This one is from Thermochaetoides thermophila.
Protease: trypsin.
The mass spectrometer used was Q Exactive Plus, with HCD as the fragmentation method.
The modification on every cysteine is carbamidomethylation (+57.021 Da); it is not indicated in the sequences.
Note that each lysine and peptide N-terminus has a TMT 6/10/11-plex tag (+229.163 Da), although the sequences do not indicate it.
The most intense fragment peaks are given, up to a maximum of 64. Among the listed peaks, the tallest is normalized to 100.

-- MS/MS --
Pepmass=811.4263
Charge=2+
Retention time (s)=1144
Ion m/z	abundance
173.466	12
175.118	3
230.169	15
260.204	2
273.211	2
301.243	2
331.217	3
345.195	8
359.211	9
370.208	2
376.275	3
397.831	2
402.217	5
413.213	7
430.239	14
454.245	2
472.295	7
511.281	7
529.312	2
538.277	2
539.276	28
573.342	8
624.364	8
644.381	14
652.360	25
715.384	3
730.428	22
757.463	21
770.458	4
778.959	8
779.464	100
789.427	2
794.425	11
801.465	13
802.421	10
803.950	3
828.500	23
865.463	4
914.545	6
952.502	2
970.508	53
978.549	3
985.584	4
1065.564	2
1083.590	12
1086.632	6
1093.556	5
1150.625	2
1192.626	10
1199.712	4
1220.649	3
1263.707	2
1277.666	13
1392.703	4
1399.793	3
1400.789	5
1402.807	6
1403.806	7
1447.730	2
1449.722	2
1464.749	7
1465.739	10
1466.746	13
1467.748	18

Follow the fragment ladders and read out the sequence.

The precursor ion (m/z 811.4263, charge 2+) has a neutral mass of 1620.838 Da.

Start at 19.018 (water plus a proton) and follow the y series from the C-terminus:
y1 175.118: +156.100 = R
y? 430.239: +255.121 = residues not identified by this step
y? 529.312: +99.073 = V
y? 715.384: +186.072 = W
y? 802.421: +87.037 = S
y? 970.508: +168.087 = a gap (could be A + P, in either order)
y? 1083.590: +113.082 = L/I
y? 1220.649: +137.059 = H
y? 1277.666: +57.017 = G
Gap from the last y ion to MH+: 344.18 = D with the terminal +229.16

b ions in order from the N-terminus, measured from a proton (1.007):
b1 345.195: +344.188 = D with the terminal +229.16
b2 402.217: +57.022 = G
b3 539.276: +137.059 = H
b4 652.360: +113.084 = L/I
b? 1093.556: +441.196 = residues not identified by this step
b? 1192.626: +99.070 = V

The steps fix DGHL<168.087>SWV<255.121>R, where a mass stands for residues that they leave open. Each L may be isoleucine.

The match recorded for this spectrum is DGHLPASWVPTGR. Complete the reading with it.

168.087: PA, 168.090 by calculation
255.121: PTG, 255.122 by calculation
Peptide mass: 1620.858 Da (calculated).

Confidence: probable, 90%
Fragment matches: y1+ 175.118, cleaved tag 230.169, b1+ 345.195, b2+ 402.217, y4-NH3+ 413.213, y4+ 430.239, b7++ 454.245, a3+ 511.281, y5+ 529.312, b8-H2O++ 538.277, b3+ 539.276, a4+ 624.364, b4+ 652.360, y6+ 715.384, y7+ 802.421, y9-H2O+ 952.502, y9+ 970.508, a8+ 1065.564, y10+ 1083.590, b8+ 1093.556, b9+ 1192.626, y11+ 1220.649, y12+ 1277.666